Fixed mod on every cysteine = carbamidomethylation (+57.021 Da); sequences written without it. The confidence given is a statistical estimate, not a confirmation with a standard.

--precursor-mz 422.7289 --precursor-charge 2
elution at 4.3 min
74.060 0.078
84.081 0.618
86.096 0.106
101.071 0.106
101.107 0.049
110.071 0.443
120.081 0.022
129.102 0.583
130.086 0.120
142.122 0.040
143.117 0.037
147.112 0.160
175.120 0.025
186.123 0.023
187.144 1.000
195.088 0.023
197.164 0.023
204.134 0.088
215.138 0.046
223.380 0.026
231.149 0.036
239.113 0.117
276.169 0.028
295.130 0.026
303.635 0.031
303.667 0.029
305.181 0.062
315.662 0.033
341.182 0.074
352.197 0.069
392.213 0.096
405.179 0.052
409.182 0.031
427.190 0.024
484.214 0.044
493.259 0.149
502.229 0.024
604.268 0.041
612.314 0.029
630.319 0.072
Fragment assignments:
- y1, 147.112
- y2, 204.134
- y3, 305.181
- y4, 392.213
- y5, 493.259
- y6, 630.319
- y6++, 315.662
- b2, 215.138
- b3, 352.197
- y1-H2O, 129.102
- y1-NH3, 130.086
- y2-H2O, 186.123
- a1, 74.060
- a2, 187.144
- HT internal, 239.113
- HTST internal, 427.190
- imm K-NH3, 84.081
- imm L/I, 86.096
- imm K, 101.107
- imm H, 110.071
Ranked matches:
1. TIHTSTGK 0.99
Modifications: none | Elemental formula: C35H61N11O13 | Calculated monoisotopic mass: 843.4450 Da | Precursor mass error: -2.1 ppm | Matched intensity: 84% | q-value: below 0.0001 | Protein match: Delta(14)-sterol reductase LBR (LBR, Q14739) | Organism: Homo sapiens | Neutral mass: 843.443 Da | Order not shown by the fragments: T1-I2

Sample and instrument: The study covers Caenorhabditis elegans and Homo sapiens. Digest: trypsin. Instrument used: Q Exactive HF. Fragmentation used: HCD.